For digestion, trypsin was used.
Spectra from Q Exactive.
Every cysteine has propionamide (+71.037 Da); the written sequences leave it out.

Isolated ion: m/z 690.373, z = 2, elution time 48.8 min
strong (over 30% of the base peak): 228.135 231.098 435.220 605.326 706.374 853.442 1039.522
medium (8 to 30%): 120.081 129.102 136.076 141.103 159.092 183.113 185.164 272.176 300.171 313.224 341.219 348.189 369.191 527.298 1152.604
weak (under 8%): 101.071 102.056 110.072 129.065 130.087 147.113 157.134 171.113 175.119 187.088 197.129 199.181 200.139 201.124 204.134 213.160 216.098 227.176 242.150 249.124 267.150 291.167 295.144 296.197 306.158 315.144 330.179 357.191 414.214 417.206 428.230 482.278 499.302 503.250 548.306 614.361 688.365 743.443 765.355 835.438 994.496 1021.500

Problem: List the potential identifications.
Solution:
1. GAVLWFTGLSGSGK (0.99)

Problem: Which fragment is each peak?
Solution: a2 101.071, Imm-F 120.081, b2 129.065, y1-H2O 129.102, y1-NH3 130.087, y1 147.113, Imm-W 159.092, int(AV) 171.113, int(LS-H2O) 183.113, int(VL-CO) 185.164, a3 200.139, int(LS) 201.124, y2 204.134, int(VL) 213.160, b3 228.135, int(FT) 249.124, int(LW-CO) 272.176, y3 291.167, int(LW) 300.171, a4 313.224, y4-H2O 330.179, b4 341.219, y4 348.189, y5-H2O 417.206, y5 435.220, a5 499.302, b5 527.298, y6 548.306, y7 605.326, y8-H2O 688.365, y8 706.374, y9-H2O 835.438, y9 853.442, y10 1039.522, y11 1152.604

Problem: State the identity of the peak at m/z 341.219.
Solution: At m/z 341.219 the ion is b4, which denotes the first 4 residues (GAVL), charge 1+.